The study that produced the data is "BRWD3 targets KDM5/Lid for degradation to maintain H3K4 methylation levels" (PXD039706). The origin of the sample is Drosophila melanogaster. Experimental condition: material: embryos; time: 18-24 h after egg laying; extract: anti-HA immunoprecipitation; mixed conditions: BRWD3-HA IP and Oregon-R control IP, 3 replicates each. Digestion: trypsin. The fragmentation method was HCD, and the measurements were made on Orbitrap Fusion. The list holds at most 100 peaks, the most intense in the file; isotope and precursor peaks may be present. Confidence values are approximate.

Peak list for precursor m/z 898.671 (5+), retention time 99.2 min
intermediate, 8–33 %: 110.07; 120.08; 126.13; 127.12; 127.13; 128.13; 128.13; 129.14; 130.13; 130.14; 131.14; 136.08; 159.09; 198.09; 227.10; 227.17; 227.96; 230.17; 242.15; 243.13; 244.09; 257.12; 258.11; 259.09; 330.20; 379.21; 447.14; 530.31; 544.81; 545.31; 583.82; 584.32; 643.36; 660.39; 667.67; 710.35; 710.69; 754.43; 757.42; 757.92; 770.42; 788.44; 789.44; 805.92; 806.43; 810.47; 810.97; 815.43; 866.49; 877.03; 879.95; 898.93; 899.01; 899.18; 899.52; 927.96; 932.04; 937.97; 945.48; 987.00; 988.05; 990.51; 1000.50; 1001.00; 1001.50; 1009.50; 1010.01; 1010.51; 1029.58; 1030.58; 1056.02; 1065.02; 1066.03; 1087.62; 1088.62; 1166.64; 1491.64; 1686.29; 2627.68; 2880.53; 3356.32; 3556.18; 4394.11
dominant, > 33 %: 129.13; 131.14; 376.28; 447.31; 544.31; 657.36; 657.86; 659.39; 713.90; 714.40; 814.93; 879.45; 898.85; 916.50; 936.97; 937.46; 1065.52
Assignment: [TMT6plex]-DK[TMT6plex]EQQPELSDEDQQLQEELELLVQHLQEPDAK[TMT6plex], probability 0.99
Modifications: a TMT 6/10/11-plex tag on the N-terminus, a TMT 6/10/11-plex tag on K2 and a TMT 6/10/11-plex tag on K32 | Molecular formula: C185[13C]12H317N46[15N]3O69 | Explained intensity: 75% | Backbone bonds with an ion: 17 of 31 | Observed mass: 4488.319 Da
What each peak is:
- 544.31: b5^2+
- 659.39: y4
- 814.93: b10^2+
- 936.97: b12^2+
- 713.90: b8^2+
- 447.31: y2
- 937.46: b12^2+ iso1
- 657.86: b7^2+ iso1
- 714.40: b8^2+ iso1
- 657.36: b7^2+
- 879.45: b11^2+
- 916.50: y6
- 1065.52: b14^2+ iso1
- 129.13: reporter
- 376.28: y1
- 131.14: reporter
- 879.95: b11^2+ iso1
- 815.43: b10^2+ iso1
- 1001.50: b13^2+ iso1
- 129.14: reporter
- 1087.62: b5
- 1065.02: b14^2+
- 788.44: y5
- 544.81: b5^2+ iso1
- 1001.00: b13^2+
- 757.42: b9^2+
- 130.14: reporter
- 126.13: reporter
- 1029.58: y7
- 230.17: intact tag
- 330.20: y4^2+
- 110.07: immonium H
- 660.39: y4 iso1
- 757.92: b9^2+ iso1
- 128.13: reporter
- 131.14: reporter
- 258.11: int EQ
- 127.13: reporter
- 810.97: y12^2+ iso1
- 927.96: b12-H2O^2+
- 810.47: y12^2+
- 244.09: int DQ
- 227.10: int PE
- 242.15: int QL
- 259.09: int EE
- 130.13: reporter
- 1166.64: y8
- 583.82: y8^2+
- 1066.03: b14^2+ iso2
- 447.14: int SDED
- 128.13: reporter
- 257.12: int QQ
- 770.42: y5-H2O
- 1088.62: b5 iso1
- 937.97: b12^2+ iso2
- 1030.58: y7 iso1
- 584.32: y8^2+ iso1
- 545.31: b5^2+ iso2
- 227.17: int LL
- 243.13: int EL
- 379.21: int QHL
- 789.44: y5 iso1
- 806.43: b10-H2O^2+ iso1
- 127.12: reporter
- 1056.02: b14-H2O^2+
- 805.92: b10-H2O^2+